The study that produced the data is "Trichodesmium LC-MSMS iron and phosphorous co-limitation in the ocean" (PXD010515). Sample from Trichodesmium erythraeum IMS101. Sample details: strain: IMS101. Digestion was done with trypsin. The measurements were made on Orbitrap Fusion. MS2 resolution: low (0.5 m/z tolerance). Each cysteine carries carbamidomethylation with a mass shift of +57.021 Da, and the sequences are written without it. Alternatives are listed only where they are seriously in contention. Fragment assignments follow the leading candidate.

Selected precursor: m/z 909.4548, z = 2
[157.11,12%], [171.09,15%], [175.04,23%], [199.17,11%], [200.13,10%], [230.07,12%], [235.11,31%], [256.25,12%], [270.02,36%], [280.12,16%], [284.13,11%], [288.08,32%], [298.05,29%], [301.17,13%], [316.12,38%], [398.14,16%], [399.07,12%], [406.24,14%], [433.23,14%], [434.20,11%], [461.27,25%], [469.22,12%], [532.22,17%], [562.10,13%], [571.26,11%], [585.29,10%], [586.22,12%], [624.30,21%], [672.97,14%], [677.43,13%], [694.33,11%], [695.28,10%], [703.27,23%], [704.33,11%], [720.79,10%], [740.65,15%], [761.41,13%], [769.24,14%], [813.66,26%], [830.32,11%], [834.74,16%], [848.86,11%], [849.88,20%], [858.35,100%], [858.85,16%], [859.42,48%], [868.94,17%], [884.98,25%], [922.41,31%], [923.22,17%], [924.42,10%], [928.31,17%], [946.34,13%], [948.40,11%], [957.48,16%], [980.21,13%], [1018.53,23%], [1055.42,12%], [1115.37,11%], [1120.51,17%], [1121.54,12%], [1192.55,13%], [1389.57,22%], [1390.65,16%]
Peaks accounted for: 461.27 (y4); 624.30 (y5); 761.41 (y6); 858.35 (y7); 957.48 (y8); 1120.51 (y9); 1389.57 (y12); 316.12 (b2); 298.05 (b2-H2O); 288.08 (a2); 1121.54 (y9 M+1); 1390.65 (y12 M+1)
Possible identities:
- EWLPTAYVPHYWAGK, probability 0.99
Elemental formula: C90H120N20O21
Calculated monoisotopic mass: 1816.8937 Da
Precursor error: +0.7 ppm
Share of listed intensity explained: 29%
Protein: 4-hydroxybenzoate brominase (decarboxylating) (Tery_3826, Q10Y04)
Protein's organism: Trichodesmium erythraeum
Observed mass: 1816.895 Da
Stretches of unproven order: E1-W2, P4-A6, W12-K15